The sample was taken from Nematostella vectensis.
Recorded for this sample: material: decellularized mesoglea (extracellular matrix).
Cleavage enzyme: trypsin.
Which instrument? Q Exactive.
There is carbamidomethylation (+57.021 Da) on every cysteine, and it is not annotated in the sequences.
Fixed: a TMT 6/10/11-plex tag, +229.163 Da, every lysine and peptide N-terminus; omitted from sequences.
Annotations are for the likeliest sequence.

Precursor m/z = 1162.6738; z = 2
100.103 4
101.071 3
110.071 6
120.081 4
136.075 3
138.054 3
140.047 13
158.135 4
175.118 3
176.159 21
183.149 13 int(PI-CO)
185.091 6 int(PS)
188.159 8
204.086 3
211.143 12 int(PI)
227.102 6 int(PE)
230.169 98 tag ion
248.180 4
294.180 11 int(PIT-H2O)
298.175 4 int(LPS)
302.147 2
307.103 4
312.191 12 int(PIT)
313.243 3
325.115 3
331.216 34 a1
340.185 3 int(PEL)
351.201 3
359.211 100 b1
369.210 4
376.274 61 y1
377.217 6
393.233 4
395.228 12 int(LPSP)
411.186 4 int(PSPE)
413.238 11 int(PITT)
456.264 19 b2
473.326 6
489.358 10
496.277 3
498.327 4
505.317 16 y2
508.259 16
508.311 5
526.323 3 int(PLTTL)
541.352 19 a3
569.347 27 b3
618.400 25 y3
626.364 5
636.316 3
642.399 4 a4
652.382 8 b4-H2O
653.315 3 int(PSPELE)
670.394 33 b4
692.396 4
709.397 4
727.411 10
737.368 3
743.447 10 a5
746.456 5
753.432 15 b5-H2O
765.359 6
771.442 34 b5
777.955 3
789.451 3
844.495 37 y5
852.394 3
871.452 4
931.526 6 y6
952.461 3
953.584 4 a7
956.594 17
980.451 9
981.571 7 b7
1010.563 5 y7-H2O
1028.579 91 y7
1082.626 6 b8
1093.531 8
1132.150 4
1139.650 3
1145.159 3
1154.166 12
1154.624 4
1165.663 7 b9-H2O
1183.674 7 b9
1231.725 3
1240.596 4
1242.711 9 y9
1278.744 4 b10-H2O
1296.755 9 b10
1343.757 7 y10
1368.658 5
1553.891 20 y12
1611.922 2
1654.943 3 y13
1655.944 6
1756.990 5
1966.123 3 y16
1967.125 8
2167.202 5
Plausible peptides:
1. EPITTPLTTLPSPELEK (confident)
Mods: only the fixed ones
Mass error: +1.6 ppm
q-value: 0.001
Measured neutral mass: 2323.333 Da